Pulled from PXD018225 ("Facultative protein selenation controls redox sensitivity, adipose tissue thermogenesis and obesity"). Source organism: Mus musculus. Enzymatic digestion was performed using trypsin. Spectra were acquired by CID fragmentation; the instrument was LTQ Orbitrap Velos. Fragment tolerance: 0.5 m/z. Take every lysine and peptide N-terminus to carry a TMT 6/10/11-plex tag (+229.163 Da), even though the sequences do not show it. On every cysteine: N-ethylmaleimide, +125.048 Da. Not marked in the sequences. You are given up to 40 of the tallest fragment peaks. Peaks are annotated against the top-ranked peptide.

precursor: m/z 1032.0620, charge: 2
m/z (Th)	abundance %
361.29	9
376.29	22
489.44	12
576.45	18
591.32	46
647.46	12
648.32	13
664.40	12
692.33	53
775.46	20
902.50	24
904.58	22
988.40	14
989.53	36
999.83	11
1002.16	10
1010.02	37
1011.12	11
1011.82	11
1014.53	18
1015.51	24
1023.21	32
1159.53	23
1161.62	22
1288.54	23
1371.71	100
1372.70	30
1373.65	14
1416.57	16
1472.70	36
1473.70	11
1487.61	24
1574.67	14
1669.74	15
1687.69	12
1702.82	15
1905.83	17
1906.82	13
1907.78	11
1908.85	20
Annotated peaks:
m/z 376.29: y1+
m/z 489.44: y2+
m/z 576.45: y3+
m/z 647.46: y4+
m/z 775.46: y5+
m/z 904.58: y6+
m/z 1161.62: y8+
m/z 1371.71: y10+
m/z 1472.70: y11+
m/z 1702.82: y13+
m/z 361.29: b1+
m/z 591.32: b3+
m/z 692.33: b4+
m/z 902.50: b6+
m/z 1159.53: b8+
m/z 1288.54: b9+
m/z 1416.57: b10+
m/z 1487.61: b11+
m/z 1574.67: b12+
m/z 1687.69: b13+
m/z 1015.51: y7-H2O+
m/z 1669.74: b13-H2O+
m/z 664.40: a4+
m/z 1023.21: parent-H2O++
m/z 1372.70: y10+ isotope
m/z 1473.70: y11+ isotope
Ranked matches:
1) MTETPIQEEQASIK (high)
Monoisotopic mass: 2062.1022 Da | Precursor error: +3.5 ppm | Share of listed intensity explained: 73% | Bonds covered: 10 of 13 | Protein match: Ran-binding protein 10 (Ranbp10, Q6VN19) | Taxon: Mus musculus | Order not shown by the fragments: T2-E3, P5-I6, Q7-E8